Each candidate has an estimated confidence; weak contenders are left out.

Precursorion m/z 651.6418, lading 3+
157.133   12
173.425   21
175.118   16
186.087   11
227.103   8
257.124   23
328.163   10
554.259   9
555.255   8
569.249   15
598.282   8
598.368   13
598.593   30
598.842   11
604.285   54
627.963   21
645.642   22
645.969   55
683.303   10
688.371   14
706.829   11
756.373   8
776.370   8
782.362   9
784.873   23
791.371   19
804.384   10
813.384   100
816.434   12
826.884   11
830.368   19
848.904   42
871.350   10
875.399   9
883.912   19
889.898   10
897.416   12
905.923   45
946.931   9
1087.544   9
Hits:
- AANAGGVATSGLEQSQNALR plus a calcium ion in place of two protons (+37.947 Da), site not determined: 0.40
Measured neutral mass: 1951.904 Da
Ion assignments:
157.133   12 [n/a]
173.425   21 [n/a]
175.118   16 [y1]
186.087   11 [internal AN]
227.103   8 [n/a]
257.124   23 [b3]
328.163   10 [b4]
554.259   9 [n/a]
555.255   8 [n/a]
569.249   15 [n/a]
598.282   8 [n/a]
598.368   13 [n/a]
598.593   30 [n/a]
598.842   11 [n/a]
604.285   54 [y18^3]
627.963   21 [y19^3]
645.642   22 [parent-H2O^3]
645.969   55 [parent-NH3^3]
683.303   10 [n/a]
688.371   14 [y6]
706.829   11 [y13^2]
756.373   8 [n/a]
776.370   8 [n/a]
782.362   9 [n/a]
784.873   23 [y15^2]
791.371   19 [n/a]
804.384   10 [y16-H2O^2]
813.384   100 [y16^2]
816.434   12 [y7]
826.884   11 [n/a]
830.368   19 [n/a]
848.904   42 [y17^2]
871.350   10 [n/a]
875.399   9 [n/a]
883.912   19 [n/a]
889.898   10 [n/a]
897.416   12 [y18-NH3^2]
905.923   45 [y18^2]
946.931   9 [n/a]
1087.544   9 [n/a]

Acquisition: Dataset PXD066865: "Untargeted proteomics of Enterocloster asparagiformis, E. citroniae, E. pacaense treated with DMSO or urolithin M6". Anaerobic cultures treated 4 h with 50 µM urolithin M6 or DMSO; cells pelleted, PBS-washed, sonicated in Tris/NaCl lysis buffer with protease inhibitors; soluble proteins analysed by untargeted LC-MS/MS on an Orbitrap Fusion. Recorded for this sample: material: cell lysate; treatment: vehicle (DMSO); time: 4 h. Proteins were digested with trypsin. Mass spectrometer: Orbitrap Fusion.